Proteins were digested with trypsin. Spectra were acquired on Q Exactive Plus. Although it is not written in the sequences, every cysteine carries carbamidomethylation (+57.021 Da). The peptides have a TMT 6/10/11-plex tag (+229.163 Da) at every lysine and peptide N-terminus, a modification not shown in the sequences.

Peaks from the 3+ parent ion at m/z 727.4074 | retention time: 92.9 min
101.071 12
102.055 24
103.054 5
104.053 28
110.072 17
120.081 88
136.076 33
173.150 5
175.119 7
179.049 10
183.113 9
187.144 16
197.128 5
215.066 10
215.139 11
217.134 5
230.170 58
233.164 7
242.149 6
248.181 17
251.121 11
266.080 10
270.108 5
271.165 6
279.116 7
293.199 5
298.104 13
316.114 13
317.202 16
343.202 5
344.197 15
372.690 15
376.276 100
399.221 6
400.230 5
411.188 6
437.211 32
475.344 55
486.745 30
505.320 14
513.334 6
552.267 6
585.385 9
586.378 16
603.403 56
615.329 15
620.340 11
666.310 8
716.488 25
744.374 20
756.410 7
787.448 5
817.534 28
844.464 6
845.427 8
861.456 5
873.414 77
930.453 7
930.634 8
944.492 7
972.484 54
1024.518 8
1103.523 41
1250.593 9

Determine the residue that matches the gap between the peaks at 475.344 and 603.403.
The difference is 128.059, which corresponds to glutamine (Q), residue mass 128.059.

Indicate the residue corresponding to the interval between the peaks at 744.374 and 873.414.
With a residue mass of 129.043, glutamate (E) matches the gap of 129.040.

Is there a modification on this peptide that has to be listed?
No reportable modification.

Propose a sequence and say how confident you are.
#1 SPSNEEVMFLTIQVK [99%]

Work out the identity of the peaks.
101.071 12 immonium Q
102.055 24 immonium E
103.054 5 none
104.053 28 immonium M
110.072 17 none
120.081 88 immonium F
136.076 33 none
173.150 5 none
175.119 7 none
179.049 10 none
183.113 9 none
187.144 16 internal-LT-CO
197.128 5 internal-LT-H2O
215.066 10 none
215.139 11 internal-LT
217.134 5 none
230.170 58 intact tag
233.164 7 none
242.149 6 internal-IQ
248.181 17 none
251.121 11 internal-MF-CO
266.080 10 none
270.108 5 none
271.165 6 none
279.116 7 internal-MF
293.199 5 none
298.104 13 none
316.114 13 none
317.202 16 b1
343.202 5 none
344.197 15 none
372.690 15 none
376.276 100 y1
399.221 6 none
400.230 5 none
411.188 6 none
437.211 32 none
475.344 55 y2
486.745 30 none
505.320 14 none
513.334 6 none
552.267 6 none
585.385 9 none
586.378 16 y3-NH3
603.403 56 y3
615.329 15 b4
620.340 11 none
666.310 8 none
716.488 25 y4
744.374 20 b5
756.410 7 none
787.448 5 none
817.534 28 y5
844.464 6 none
845.427 8 none
861.456 5 none
873.414 77 b6
930.453 7 none
930.634 8 none
944.492 7 a7
972.484 54 b7
1024.518 8 none
1103.523 41 b8
1250.593 9 b9